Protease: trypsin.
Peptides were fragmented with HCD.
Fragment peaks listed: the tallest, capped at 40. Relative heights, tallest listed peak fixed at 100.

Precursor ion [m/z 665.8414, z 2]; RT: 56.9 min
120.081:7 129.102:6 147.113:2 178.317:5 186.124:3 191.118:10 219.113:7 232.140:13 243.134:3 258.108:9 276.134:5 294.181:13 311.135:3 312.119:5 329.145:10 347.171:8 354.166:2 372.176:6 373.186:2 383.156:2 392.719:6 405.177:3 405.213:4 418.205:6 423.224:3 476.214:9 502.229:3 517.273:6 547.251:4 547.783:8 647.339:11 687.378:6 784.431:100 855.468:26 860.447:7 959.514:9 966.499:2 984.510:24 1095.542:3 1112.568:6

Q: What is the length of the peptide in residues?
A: A total of 13 residues.

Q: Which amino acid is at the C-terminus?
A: It is arginine (R).

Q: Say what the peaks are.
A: 232.140 = y2+ +GR, 418.205 = y4+ +AD, 517.273 = y5+ +V, 687.378 = y7+ +GL, 784.431 = y8+ +P, 392.719 = y8++, 855.468 = y9+ +A, 1112.568 = y11+ +QE, 219.113 = b2+ +AF, 347.171 = b3+ +Q, 476.214 = b4+ +E, 547.251 = b5+ +A, 984.510 = b10+, 1095.542 = y11-NH3+, 547.783 = y11-H2O++, 966.499 = b10-H2O+, 191.118 = a2+, 258.108 = int(QE), 276.134 = int(FQ), 311.135 = int(QEA-H2O), 329.145 = int(QEA), 405.177 = int(FQE), 120.081 = F immonium

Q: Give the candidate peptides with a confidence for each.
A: AFQEAPGLVADGR
Match probability: 99%

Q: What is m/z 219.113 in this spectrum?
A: m/z 219.113: b2+, the first 2 residues (AF), charge 1+.